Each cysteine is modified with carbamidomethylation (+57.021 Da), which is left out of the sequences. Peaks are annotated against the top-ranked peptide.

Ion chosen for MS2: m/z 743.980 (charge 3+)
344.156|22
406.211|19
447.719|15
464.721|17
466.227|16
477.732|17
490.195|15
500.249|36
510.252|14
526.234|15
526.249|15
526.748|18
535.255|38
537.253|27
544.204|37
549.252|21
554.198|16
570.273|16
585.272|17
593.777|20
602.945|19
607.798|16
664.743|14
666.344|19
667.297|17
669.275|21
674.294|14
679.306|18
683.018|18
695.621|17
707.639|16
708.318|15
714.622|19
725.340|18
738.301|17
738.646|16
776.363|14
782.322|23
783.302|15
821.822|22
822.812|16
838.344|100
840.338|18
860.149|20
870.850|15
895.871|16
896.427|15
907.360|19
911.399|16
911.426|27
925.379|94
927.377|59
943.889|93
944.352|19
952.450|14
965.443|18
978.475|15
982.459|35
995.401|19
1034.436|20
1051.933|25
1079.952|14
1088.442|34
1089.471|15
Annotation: no ion series assigned
Peptide candidates: not identified
Measured neutral mass: 2228.918 Da

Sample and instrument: The sample material stems from Adineta vaga. Experimental condition: material: whole animal soluble protein extract. Proteins were cut into peptides with trypsin. Which instrument? timsTOF Pro.